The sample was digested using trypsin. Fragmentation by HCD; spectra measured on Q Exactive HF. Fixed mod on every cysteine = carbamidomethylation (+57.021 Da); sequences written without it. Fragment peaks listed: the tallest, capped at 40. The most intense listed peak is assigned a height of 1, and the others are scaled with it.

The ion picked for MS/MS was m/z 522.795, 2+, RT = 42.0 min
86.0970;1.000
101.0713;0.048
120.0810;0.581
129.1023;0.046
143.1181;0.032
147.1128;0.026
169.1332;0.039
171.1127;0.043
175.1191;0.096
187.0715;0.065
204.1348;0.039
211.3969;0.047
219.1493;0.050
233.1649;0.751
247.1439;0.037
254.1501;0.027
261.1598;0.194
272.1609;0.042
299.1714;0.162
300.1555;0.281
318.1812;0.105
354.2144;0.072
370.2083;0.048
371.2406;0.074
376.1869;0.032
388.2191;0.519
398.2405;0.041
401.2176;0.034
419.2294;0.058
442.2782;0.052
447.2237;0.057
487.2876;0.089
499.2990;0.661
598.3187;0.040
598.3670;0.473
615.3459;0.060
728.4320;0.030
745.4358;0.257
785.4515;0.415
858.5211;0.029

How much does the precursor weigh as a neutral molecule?
M = (m/z − 1.00728) × 2 = 1043.575 Da.

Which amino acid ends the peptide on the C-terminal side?
R = arginine.

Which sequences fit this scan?
ADLFVGAPVR
Conf.: 99%

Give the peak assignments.
86.0970,imm(L/I)
120.0810,imm(F)
175.1191,y_1+
187.0715,b_2+
219.1493,internal-FV-CO
247.1439,internal-FV
272.1609,a_3+
300.1555,b_3+
354.2144,y_3-NH3+
371.2406,y_3+
376.1869,internal-DLF
419.2294,a_4+
442.2782,y_4+
447.2237,b_4+
499.2990,y_5+
598.3670,y_6+
745.4358,y_7+
858.5211,y_8+
Further peaks fit a co-eluting peptide: FIGLQVPSGK/2 at m/z 523.31, with y_1+ 147.1128, y_2+ 204.1348, b_2+ 261.1598, b_3+ 318.1812, y_4+ 388.2191, y_5+ 487.2876, y_6+ 615.3459, y_7+ 728.4320, y_8+ 785.4515